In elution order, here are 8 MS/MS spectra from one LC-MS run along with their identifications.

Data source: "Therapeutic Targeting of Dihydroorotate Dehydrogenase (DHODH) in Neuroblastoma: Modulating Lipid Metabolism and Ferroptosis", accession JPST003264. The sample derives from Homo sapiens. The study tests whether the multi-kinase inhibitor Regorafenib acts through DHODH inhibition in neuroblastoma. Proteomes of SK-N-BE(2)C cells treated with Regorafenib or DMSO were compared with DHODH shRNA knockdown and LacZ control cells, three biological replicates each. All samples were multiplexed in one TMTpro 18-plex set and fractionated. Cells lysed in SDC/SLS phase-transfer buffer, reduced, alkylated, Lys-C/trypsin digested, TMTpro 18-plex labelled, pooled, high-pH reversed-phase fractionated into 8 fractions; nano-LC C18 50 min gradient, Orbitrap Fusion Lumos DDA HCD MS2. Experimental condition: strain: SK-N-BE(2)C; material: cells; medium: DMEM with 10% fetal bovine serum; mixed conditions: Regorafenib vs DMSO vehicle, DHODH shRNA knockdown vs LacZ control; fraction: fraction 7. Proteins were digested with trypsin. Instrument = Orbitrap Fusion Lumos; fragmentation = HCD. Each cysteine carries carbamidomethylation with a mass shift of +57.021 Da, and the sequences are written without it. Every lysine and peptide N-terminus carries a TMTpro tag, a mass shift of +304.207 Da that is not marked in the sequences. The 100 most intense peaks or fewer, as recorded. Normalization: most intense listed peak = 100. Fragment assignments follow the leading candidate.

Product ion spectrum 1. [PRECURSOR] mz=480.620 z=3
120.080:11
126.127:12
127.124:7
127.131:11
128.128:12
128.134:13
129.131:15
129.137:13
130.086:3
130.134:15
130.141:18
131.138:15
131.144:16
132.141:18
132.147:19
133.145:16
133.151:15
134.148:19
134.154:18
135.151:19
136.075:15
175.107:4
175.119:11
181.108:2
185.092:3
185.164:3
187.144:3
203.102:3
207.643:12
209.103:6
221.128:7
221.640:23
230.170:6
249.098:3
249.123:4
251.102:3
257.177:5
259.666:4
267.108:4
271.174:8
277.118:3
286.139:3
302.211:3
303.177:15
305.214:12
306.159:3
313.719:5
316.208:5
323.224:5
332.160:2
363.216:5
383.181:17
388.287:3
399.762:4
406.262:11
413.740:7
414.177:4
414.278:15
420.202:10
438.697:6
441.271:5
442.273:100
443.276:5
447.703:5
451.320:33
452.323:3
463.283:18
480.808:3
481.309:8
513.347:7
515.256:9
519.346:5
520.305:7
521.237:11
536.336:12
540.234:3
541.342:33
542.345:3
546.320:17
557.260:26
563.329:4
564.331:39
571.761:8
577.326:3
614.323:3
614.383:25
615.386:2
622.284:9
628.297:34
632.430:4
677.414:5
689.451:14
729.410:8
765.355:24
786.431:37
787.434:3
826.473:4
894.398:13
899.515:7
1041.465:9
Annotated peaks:
451.320: y1 +K
614.383: y2 +Y
729.410: y3 +D
786.431: y4 +G
899.515: y5 +I
442.273: b1 +H
221.640: b1²⁺
541.342: b2 +V
271.174: b2²⁺
826.473: b5 +IGD
413.740: b5²⁺
414.278: a1
513.347: a2
286.139: internal-IGD
136.075: imm Y
305.214: whole tag
126.127: reporter
127.124: reporter
127.131: reporter
128.128: reporter
128.134: reporter
129.131: reporter
129.137: reporter
130.134: reporter
130.141: reporter
131.138: reporter
131.144: reporter
132.141: reporter
132.147: reporter
133.145: reporter
133.151: reporter
134.148: reporter
134.154: reporter
135.151: reporter
443.276: b1 13C
452.323: y1 13C
542.345: b2 13C
615.386: y2 13C
787.434: y4 13C
Rank 1: HVIGDYK (almost certain)
Organism: Homo sapiens
Probably mixed in: TGTITTFEHAHNMR (4+, m/z 480.75): y1 175.119, y2 306.159, y3 420.202, b2 463.283, y4 557.260, b3 564.331, y5 628.297, b4 677.414, y6 765.355, y7 894.398, y8 1041.465

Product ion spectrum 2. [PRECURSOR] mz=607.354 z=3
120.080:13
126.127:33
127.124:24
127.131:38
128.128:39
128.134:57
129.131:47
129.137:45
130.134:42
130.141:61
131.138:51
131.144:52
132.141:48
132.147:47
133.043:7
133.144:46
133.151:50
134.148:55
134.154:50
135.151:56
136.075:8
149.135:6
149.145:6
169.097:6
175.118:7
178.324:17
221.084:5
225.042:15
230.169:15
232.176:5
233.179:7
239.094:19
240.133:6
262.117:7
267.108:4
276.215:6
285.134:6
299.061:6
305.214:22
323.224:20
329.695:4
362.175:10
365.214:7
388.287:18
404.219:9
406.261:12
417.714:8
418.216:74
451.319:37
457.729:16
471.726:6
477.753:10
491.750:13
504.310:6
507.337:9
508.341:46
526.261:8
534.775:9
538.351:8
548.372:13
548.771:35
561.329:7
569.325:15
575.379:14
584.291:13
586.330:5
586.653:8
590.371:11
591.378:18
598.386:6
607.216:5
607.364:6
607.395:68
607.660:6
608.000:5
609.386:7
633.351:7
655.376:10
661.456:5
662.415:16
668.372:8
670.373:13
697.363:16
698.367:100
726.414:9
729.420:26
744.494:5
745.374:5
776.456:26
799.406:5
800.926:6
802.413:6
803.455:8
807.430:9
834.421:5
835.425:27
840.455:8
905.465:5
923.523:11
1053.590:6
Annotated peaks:
451.319: y1 +K
538.351: y2 +S
609.386: y3 +A
504.310: b2 +QA
561.329: b3 +G
729.420: b5 +PA
591.378: y3-H2O
662.415: y4-H2O
305.214: whole tag
126.127: reporter
127.124: reporter
127.131: reporter
128.128: reporter
128.134: reporter
129.131: reporter
129.137: reporter
130.134: reporter
130.141: reporter
131.138: reporter
131.144: reporter
132.141: reporter
132.147: reporter
133.144: reporter
133.151: reporter
134.148: reporter
134.154: reporter
135.151: reporter
Rank 1: QAGPAPAAATAASK (highly likely)
Organism: Homo sapiens

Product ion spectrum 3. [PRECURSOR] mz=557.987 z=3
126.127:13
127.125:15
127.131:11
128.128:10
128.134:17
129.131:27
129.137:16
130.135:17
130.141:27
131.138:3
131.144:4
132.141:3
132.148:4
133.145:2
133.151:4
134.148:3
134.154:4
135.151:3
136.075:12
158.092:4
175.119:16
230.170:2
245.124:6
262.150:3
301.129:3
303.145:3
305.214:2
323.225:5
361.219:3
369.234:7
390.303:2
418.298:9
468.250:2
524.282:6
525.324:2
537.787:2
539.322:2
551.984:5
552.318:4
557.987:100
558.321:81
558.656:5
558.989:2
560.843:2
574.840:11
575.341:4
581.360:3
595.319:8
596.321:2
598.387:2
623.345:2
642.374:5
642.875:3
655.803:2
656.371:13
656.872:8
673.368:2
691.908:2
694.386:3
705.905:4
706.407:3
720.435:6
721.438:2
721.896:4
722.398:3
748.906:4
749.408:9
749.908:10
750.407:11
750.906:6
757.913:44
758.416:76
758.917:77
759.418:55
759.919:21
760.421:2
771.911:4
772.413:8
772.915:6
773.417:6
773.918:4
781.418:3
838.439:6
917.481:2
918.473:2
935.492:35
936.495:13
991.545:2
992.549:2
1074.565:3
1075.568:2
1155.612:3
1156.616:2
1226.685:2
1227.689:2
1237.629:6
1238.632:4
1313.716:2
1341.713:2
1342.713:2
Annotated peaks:
175.119: y1 +R
262.150: y2 +S
361.219: y3 +V
524.282: y4 +Y
595.319: y5 +A
694.386: y6 +V
781.418: y7 +S
838.439: y8 +G
935.492: y9 +P
468.250: y9²⁺
418.298: b1 +L
581.360: b2 +Y
369.234: b3²⁺ +R
539.322: b7²⁺
574.840: b8²⁺ +A
656.371: b9²⁺ +Y
705.905: b10²⁺ +V
158.092: y1-NH3
245.124: y2-NH3
917.481: y9-H2O
1074.565: y10-NH3
537.787: y10-NH3²⁺
1237.629: y11-NH3
720.435: b3-NH3
390.303: a1
551.984: prec-H2O³⁺
557.987: prec³⁺
136.075: imm Y
305.214: whole tag
126.127: reporter
127.125: reporter
127.131: reporter
128.128: reporter
128.134: reporter
129.131: reporter
129.137: reporter
130.135: reporter
130.141: reporter
131.138: reporter
131.144: reporter
132.141: reporter
132.148: reporter
133.145: reporter
133.151: reporter
134.148: reporter
134.154: reporter
135.151: reporter
552.318: prec-H2O³⁺ 13C
558.321: prec³⁺ 13C
558.656: prec³⁺ 13C2
558.989: prec³⁺ 13C3
575.341: b8²⁺ 13C
596.321: y5 13C
656.872: b9²⁺ 13C
706.407: b10²⁺ 13C
721.438: b3-NH3 13C
936.495: y9 13C
1075.568: y10-NH3 13C
1238.632: y11-NH3 13C
Rank 1: LYRPGSVAYVSR (almost certain)
Organism: Homo sapiens

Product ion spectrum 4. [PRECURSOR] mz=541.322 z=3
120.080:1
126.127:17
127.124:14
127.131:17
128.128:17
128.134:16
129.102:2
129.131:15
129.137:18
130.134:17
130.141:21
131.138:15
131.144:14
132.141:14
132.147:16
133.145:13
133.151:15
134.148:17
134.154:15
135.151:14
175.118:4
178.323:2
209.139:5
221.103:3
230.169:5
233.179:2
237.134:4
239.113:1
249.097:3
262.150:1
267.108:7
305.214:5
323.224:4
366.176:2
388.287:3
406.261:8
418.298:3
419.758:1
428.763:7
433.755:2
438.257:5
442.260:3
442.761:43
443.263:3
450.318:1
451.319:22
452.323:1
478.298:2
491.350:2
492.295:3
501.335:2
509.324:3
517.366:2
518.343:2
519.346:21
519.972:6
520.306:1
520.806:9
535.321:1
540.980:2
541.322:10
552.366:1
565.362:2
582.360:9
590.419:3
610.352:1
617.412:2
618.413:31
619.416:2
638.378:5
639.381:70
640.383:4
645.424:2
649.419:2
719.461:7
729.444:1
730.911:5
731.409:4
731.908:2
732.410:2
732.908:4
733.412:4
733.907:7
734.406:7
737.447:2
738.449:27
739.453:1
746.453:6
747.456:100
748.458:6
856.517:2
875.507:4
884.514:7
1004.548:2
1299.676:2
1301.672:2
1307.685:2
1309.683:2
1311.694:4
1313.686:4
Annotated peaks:
451.319: y1 +K
582.360: y2 +M
639.381: y3 +G
738.449: y4 +V
875.507: y5 +H
438.257: y5²⁺
1004.548: y6 +E
406.261: b1 +T
519.346: b2 +L
618.413: b3 +V
747.456: b4 +E
884.514: b5 +H
442.761: b5²⁺
492.295: b6²⁺ +V
520.806: b7²⁺ +G
501.335: b2-H2O
729.444: b4-H2O
433.755: b5-H2O²⁺
491.350: a2
590.419: a3
719.461: a4
856.517: a5
535.321: prec-H2O³⁺
541.322: prec³⁺
209.139: internal-HV-CO
237.134: internal-HV
239.113: internal-EH-CO
249.097: internal-EH-H2O
267.108: internal-EH
366.176: internal-VEH
305.214: whole tag
126.127: reporter
127.124: reporter
127.131: reporter
128.128: reporter
128.134: reporter
129.131: reporter
129.137: reporter
130.134: reporter
130.141: reporter
131.138: reporter
131.144: reporter
132.141: reporter
132.147: reporter
133.145: reporter
133.151: reporter
134.148: reporter
134.154: reporter
135.151: reporter
443.263: b5²⁺ 13C
452.323: y1 13C
619.416: b3 13C
640.383: y3 13C
739.453: y4 13C
748.458: b4 13C
Rank 1: TLVEHVGMK (almost certain)
Organism: Homo sapiens

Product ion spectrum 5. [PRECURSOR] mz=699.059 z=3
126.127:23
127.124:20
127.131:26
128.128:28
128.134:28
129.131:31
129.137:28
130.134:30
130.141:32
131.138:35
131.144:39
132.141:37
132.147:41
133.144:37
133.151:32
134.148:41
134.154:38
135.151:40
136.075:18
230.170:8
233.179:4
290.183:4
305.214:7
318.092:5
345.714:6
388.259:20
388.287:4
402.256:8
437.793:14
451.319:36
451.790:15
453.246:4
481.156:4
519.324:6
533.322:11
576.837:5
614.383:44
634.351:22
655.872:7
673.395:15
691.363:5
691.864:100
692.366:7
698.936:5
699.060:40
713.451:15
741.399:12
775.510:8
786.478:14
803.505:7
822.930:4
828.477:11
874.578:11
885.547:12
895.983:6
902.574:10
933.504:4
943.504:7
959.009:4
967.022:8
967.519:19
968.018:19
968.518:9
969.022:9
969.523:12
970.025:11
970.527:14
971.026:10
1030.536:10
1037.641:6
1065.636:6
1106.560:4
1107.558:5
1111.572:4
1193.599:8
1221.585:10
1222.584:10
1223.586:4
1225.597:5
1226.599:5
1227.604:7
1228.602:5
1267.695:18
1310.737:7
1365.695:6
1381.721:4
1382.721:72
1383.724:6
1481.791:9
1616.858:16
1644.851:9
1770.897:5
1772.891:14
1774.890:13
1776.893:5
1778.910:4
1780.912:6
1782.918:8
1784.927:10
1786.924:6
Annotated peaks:
451.319: y1 +K
614.383: y2 +Y
713.451: y3 +V
828.477: y4 +D
943.504: y5 +D
1030.536: y6 +S
1193.599: y7 +Y
345.714: b3²⁺ +RTQ
803.505: b4 +I
402.256: b4²⁺
902.574: b5 +V
451.790: b5²⁺
1065.636: b6 +Y
533.322: b6²⁺
576.837: b7²⁺ +S
1267.695: b8 +D
634.351: b8²⁺
1382.721: b9 +D
691.864: b9²⁺
1481.791: b10 +V
741.399: b10²⁺
1644.851: b11 +Y
822.930: b11²⁺
1616.858: y11-H2O
673.395: b3-NH3
786.478: b4-NH3
885.547: b5-NH3
1365.695: b9-NH3
775.510: a4
874.578: a5
1037.641: a6
699.060: prec³⁺
318.092: internal-SDD
481.156: internal-YSDD
136.075: imm Y
305.214: whole tag
126.127: reporter
127.124: reporter
127.131: reporter
128.128: reporter
128.134: reporter
129.131: reporter
129.137: reporter
130.134: reporter
130.141: reporter
131.138: reporter
131.144: reporter
132.141: reporter
132.147: reporter
133.144: reporter
133.151: reporter
134.148: reporter
134.154: reporter
135.151: reporter
692.366: b9²⁺ 13C
1383.724: b9 13C
Rank 1: RTQIVYSDDVYK (almost certain)
Organism: Homo sapiens

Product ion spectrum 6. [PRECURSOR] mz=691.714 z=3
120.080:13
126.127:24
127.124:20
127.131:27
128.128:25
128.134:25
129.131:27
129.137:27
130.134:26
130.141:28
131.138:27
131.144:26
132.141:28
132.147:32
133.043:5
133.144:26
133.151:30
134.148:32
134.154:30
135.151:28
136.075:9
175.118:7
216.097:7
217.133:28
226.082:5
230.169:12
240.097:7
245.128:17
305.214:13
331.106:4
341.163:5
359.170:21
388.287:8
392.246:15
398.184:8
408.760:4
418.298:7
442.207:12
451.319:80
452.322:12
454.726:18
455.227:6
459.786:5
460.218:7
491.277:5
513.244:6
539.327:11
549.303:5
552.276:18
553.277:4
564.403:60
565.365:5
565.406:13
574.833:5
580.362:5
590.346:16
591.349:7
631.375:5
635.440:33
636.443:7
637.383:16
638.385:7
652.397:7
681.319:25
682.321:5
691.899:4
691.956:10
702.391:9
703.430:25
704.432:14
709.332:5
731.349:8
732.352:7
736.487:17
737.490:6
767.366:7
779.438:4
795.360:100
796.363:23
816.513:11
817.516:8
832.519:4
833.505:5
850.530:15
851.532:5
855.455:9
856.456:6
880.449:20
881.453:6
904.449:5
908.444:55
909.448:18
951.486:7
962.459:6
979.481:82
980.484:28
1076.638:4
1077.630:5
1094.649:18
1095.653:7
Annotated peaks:
451.319: y1 +K
564.403: y2 +L
635.440: y3 +A
736.487: y4 +T
850.530: y5 +N
1094.649: y7 +PF
392.246: b1 +S
552.276: b2 +C
681.319: b3 +E
795.360: b4 +N
908.444: b5 +L
979.481: b6 +A
832.519: y5-H2O
833.505: y5-NH3
1076.638: y7-H2O
1077.630: y7-NH3
574.833: y8-NH3²⁺
631.375: y9-NH3²⁺
962.459: b6-NH3
767.366: a4
880.449: a5
951.486: a6
216.097: internal-NT
217.133: internal-PF-CO
245.128: internal-PF
359.170: internal-PFN
460.218: internal-PFNT
120.080: imm F
133.043: imm C(cam)
305.214: whole tag
126.127: reporter
127.124: reporter
127.131: reporter
128.128: reporter
128.134: reporter
129.131: reporter
129.137: reporter
130.134: reporter
130.141: reporter
131.138: reporter
131.144: reporter
132.141: reporter
132.147: reporter
133.144: reporter
133.151: reporter
134.148: reporter
134.154: reporter
135.151: reporter
452.322: y1 13C
553.277: b2 13C
565.406: y2 13C
636.443: y3 13C
682.321: b3 13C
737.490: y4 13C
796.363: b4 13C
851.532: y5 13C
881.453: a5 13C
909.448: b5 13C
980.484: b6 13C
1095.653: y7 13C
Rank 1: SCENLAPFNTALK (almost certain)
Organism: Homo sapiens

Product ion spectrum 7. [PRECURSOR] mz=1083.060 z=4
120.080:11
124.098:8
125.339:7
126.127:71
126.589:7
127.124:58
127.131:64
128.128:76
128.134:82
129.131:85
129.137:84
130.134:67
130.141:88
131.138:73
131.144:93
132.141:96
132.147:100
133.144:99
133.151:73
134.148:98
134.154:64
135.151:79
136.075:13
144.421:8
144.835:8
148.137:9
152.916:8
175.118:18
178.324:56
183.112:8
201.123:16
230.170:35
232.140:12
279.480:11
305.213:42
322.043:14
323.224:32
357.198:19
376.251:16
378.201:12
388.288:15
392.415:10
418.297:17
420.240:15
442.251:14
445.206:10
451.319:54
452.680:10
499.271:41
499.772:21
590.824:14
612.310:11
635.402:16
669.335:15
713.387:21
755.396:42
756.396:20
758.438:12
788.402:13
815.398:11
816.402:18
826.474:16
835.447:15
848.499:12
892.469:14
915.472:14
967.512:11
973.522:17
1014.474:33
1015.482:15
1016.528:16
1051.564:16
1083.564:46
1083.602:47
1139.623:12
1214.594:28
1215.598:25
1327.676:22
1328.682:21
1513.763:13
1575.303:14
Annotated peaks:
175.118: y1 +R
232.140: y2 +G
755.396: y6
378.201: y6²⁺
1014.474: y9 +SGD
1214.594: y11 +SL
1327.676: y12 +I
1513.763: y14 +SV
713.387: b4
357.198: b4²⁺
826.474: b5 +L
442.251: b6²⁺ +G
499.271: b7²⁺ +N
305.213: whole tag
126.127: reporter
127.124: reporter
127.131: reporter
128.128: reporter
128.134: reporter
129.131: reporter
129.137: reporter
130.134: reporter
130.141: reporter
131.138: reporter
131.144: reporter
132.141: reporter
132.147: reporter
133.144: reporter
133.151: reporter
134.148: reporter
134.154: reporter
135.151: reporter
499.772: b7²⁺ 13C
756.396: y6 13C
1015.482: y9 13C
1215.598: y11 13C
1328.682: y12 13C
Rank 1: HVGDLGNVTADKDGVADVSIEDSVISLSGDHCIIGR (highly likely)
Organism: Homo sapiens

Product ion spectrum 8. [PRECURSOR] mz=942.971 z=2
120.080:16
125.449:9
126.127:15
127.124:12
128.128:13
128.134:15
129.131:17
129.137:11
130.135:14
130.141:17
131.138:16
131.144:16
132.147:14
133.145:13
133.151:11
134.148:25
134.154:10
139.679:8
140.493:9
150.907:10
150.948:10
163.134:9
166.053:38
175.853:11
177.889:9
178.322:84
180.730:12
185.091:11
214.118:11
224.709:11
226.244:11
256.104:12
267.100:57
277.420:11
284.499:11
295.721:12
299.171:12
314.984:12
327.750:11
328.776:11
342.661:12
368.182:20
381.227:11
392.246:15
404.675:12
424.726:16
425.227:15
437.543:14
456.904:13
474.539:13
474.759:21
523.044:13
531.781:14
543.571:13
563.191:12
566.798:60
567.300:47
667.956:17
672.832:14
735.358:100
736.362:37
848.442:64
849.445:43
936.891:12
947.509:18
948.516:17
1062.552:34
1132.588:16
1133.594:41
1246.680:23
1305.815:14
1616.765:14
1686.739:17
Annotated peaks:
166.053: y1 +M(+15.99)
267.100: y2 +T
735.358: b4
848.442: b5 +I
947.509: b6 +V
1132.588: b8 +NA
299.171: internal-NAI
126.127: reporter
127.124: reporter
128.128: reporter
128.134: reporter
129.131: reporter
129.137: reporter
130.135: reporter
130.141: reporter
131.138: reporter
131.144: reporter
132.147: reporter
133.145: reporter
133.151: reporter
134.148: reporter
134.154: reporter
736.362: b4 13C
849.445: b5 13C
948.516: b6 13C
Rank 1: NSNDIVNAIMELTM(+15.99) (highly likely)